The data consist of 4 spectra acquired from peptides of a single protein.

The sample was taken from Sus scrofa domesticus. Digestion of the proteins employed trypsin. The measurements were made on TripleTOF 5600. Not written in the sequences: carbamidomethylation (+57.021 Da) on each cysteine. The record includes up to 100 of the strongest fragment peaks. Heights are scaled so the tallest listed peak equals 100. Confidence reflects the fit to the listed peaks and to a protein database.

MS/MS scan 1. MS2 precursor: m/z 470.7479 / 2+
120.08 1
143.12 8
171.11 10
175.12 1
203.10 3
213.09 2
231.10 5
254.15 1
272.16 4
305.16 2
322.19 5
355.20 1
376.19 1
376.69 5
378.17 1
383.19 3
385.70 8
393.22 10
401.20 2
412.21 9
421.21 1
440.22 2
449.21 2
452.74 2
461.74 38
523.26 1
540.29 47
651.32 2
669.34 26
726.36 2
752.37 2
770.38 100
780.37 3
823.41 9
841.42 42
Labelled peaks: y1 (175.12), y2 (322.19), y3 (393.22), y4 (540.29), y5 (669.34), y6 (770.38), y6++ (385.70), y7 (841.42), y7++ (421.21), b2 (171.11), b3 (272.16), b4 (401.20), y2-NH3 (305.16), y3-NH3 (376.19), y4-NH3 (523.26), y5-H2O (651.32), y6-H2O (752.37), y6-H2O++ (376.69), y7-H2O (823.41), y7-H2O++ (412.21), b3-H2O (254.15), b4-H2O (383.19), a2 (143.12), prec-H2O++ (461.74), internal TE-CO (203.10), internal TE-H2O (213.09), internal TE (231.10), internal TEF (378.17), immonium F (120.08)
Proposed sequence: VATEFAFR - very high, 99%

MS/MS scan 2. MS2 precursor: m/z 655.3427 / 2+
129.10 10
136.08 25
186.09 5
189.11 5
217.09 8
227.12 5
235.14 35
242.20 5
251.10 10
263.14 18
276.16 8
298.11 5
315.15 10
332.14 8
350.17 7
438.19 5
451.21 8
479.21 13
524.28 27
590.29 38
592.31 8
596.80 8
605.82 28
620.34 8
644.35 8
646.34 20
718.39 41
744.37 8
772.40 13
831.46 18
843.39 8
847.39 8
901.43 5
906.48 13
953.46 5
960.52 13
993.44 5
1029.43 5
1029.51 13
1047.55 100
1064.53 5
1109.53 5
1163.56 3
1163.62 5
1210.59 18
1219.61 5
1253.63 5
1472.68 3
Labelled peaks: y2 (276.16), y4 (590.29), y5 (718.39), y6 (831.46), y7 (960.52), y8 (1047.55), y8++ (524.28), y9 (1210.59), y9++ (605.82), b2 (263.14), b3 (350.17), b4 (479.21), b5 (592.31), b7 (906.48), b9 (1163.56), y1-H2O (129.10), y9-H2O++ (596.80), a2 (235.14), prec-H2O++ (646.34), internal YS (251.10), internal WQ (315.15), immonium Y (136.08)
Proposed sequence: VYSELKWQEK - very high, 99%

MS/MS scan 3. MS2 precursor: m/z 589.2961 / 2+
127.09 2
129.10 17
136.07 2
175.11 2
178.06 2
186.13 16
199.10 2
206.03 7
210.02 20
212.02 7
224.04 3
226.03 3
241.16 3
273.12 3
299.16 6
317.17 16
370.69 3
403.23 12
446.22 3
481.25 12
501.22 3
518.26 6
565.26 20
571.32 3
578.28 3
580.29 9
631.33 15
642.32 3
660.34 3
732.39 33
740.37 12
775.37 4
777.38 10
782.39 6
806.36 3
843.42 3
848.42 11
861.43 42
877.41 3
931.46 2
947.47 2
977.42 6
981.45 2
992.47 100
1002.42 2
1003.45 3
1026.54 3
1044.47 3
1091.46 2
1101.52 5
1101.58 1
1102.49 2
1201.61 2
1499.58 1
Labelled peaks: y3 (403.23), y4 (518.26), y5 (631.33), y6 (732.39), y7 (861.43), y8 (992.47), b2 (186.13), b3 (317.17), b6 (660.34), b7 (775.37), y2-NH3 (273.12), y4-NH3 (501.22), y7-H2O (843.42), b3-H2O (299.16), b6-H2O (642.32), prec-H2O++ (580.29)
Proposed sequence: GKMETLDIDR - very high, 99%

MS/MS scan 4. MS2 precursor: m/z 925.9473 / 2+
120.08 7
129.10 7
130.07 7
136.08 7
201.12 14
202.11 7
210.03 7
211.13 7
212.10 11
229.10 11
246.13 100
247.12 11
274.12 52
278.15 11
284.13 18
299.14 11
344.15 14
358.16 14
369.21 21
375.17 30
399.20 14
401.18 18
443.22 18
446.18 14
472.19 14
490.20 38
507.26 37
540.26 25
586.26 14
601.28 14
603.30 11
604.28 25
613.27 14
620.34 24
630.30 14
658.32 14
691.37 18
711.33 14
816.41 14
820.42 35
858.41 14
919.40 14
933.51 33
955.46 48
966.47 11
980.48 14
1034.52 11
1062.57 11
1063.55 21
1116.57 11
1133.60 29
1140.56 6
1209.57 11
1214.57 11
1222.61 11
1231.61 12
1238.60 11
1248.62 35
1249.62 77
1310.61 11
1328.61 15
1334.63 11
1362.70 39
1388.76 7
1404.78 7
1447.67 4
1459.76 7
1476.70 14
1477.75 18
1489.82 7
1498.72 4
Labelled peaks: y2 (278.15), y4 (507.26), y5 (620.34), y6 (691.37), y7 (820.42), y8 (933.51), y9 (1062.57), y10 (1133.60), y11 (1248.62), y13 (1476.70), b2 (274.12), b3 (375.17), b4 (490.20), y1-H2O (129.10), y10-NH3 (1116.57), y11-NH3 (1231.61), b4-H2O (472.19), a2 (246.13)
Proposed sequence: CLTDLDAEIEALTQMK - very high, 99%

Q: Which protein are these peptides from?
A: Tektin (TEKT2, F1SV60).

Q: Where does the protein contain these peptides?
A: CLTDLDAEIEALTQMK (81-96), GKMETLDIDR (178-187), VATEFAFR (259-266), VYSELKWQEK (275-284).

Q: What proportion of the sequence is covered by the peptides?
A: Residue count: 44 covered of 430 total (10%).